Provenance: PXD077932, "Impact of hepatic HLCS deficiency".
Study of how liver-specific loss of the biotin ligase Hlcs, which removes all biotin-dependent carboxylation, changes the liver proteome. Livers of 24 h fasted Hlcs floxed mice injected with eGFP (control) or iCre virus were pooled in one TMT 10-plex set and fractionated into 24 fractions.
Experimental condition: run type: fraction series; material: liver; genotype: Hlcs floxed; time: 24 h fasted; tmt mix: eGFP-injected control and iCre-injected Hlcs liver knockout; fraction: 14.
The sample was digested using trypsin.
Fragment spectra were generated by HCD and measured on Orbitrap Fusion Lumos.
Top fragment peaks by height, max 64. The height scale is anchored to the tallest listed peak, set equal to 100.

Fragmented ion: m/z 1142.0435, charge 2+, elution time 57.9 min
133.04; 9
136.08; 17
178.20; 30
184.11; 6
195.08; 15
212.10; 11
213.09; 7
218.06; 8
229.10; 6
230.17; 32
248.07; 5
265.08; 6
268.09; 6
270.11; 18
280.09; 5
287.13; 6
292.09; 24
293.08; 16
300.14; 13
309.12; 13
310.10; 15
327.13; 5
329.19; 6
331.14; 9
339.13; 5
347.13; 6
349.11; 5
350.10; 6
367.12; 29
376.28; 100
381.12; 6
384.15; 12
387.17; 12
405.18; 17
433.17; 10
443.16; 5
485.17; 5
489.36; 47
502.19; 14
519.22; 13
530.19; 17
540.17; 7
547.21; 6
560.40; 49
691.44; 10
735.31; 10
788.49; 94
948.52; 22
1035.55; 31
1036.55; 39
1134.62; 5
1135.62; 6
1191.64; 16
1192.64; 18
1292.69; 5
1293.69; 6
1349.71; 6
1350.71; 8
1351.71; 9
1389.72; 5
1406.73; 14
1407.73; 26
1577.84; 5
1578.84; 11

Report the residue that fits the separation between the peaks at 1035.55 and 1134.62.
gap=99.07; residue=valine (V); residue mass=99.07

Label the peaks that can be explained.
133.04  imm(C(cam))
136.08  imm(Y)
184.11  a_2+
195.08  b_2-NH3+
212.10  b_2+
213.09  internal PD
218.06  internal C(+57.02)G
229.10  internal PM
230.17  cleaved tag
248.07  internal SC(+57.02)
270.11  internal PDG
300.14  internal PMA
309.12  b_3-H2O+
310.10  b_3-NH3+
327.13  b_3+
331.14  internal C(+57.02)GL
367.12  b_4-NH3+
376.28  y_1+
381.12  internal GYC(+57.02)
384.15  b_4+
433.17  internal PDGY
489.36  y_2+
519.22  a_5+
530.19  b_5-NH3+
547.21  b_5+
560.40  y_3+
691.44  y_4+
788.49  y_5+
948.52  y_6+
1035.55  y_7+
1036.55  y_7+ M+1
1134.62  y_8+
1135.62  y_8+ M+1
1191.64  y_9+
1192.64  y_9+ M+1
1292.69  y_10+
1293.69  y_10+ M+1
1349.71  y_11+
1350.71  y_11+ M+1
1351.71  y_11+ M+2
1406.73  y_12+

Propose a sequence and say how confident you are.
NPDGYC(+57.02)GLGGTGVSC(+57.02)PMAIK(+229.16) (confident)

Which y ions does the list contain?
y1, y2, y3, y4, y5, y6, y7, y8, y9, y10, y11 and y12.

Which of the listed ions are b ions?
b2, b3, b4 and b5.